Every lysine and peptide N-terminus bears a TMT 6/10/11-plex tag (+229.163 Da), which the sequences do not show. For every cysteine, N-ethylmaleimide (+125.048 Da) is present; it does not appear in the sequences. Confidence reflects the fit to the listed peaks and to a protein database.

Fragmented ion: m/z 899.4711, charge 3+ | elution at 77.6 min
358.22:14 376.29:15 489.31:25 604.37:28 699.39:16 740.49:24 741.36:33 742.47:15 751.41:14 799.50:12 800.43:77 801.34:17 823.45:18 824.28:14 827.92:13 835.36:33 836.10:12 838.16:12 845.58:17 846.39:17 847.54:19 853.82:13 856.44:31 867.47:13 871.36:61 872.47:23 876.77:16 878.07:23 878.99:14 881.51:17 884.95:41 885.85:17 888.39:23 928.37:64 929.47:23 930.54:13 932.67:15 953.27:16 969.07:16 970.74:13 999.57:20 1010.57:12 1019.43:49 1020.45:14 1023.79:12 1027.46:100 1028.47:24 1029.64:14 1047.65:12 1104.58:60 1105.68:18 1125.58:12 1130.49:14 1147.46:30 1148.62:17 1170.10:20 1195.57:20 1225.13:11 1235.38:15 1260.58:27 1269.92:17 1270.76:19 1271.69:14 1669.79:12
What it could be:
* QMPIGGDVPALQLQYDHCK | 0.99
Formula: C114[13C]8H192N28[15N]2O34S2 | Precursor error: +1.7 ppm | Bond coverage: 13 of 18 | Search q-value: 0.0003 | Measured neutral mass: 2695.391 Da
Peak identities: 358.22 is b1; 376.29 is y1; 489.31 is b2; 604.37 is y2; 699.39 is b4; 741.36 is y3; 742.47 is y3 iso1; 751.41 is y9++; 835.36 is y11++; 856.44 is y4; 884.95 is y12++; 928.37 is b7; 929.47 is b7 iso1; 999.57 is y15++; 1010.57 is b8-NH3; 1019.43 is y5; 1020.45 is y5 iso1; 1027.46 is b8; 1028.47 is b8 iso1; 1104.58 is y17++; 1130.49 is y6-NH3; 1147.46 is y6; 1148.62 is y6 iso1; 1170.10 is y18++; 1195.57 is b10; 1260.58 is y7; 1669.79 is y11

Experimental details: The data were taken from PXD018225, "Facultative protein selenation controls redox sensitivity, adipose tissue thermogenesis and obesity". The sample derives from Mus musculus. Protein digestion was performed with trypsin. Instrument used: LTQ Orbitrap Velos. Fragmentation used: CID. Fragment tolerance: 0.5 m/z.